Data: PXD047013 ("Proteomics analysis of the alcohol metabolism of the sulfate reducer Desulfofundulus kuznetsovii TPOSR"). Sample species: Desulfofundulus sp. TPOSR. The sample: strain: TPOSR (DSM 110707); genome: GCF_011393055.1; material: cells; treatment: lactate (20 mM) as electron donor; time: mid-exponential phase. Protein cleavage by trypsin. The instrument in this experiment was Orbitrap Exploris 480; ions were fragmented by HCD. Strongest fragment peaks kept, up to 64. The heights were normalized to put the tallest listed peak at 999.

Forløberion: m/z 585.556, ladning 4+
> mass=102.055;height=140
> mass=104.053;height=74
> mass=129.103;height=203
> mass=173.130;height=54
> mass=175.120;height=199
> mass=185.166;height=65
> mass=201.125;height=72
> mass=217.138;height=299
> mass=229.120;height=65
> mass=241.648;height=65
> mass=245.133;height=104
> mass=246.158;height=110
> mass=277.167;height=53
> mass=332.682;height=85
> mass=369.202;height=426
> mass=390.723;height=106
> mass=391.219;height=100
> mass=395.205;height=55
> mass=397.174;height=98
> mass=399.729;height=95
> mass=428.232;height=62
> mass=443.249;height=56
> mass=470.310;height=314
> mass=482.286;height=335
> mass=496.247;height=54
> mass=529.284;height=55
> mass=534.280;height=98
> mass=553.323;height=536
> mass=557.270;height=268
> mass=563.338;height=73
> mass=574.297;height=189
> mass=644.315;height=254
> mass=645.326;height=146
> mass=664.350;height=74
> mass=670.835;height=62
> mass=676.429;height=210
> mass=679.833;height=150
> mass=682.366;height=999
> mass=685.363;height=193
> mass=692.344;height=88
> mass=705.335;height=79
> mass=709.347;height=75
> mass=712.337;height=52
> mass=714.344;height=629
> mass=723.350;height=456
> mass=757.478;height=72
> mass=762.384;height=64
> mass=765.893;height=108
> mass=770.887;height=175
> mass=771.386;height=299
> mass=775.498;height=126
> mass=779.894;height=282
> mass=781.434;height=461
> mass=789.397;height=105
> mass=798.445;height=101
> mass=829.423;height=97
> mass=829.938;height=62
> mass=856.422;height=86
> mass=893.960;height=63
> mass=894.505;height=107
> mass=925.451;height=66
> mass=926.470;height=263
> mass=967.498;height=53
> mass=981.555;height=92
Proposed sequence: no confident match
Precursor neutral mass: 2338.195 Da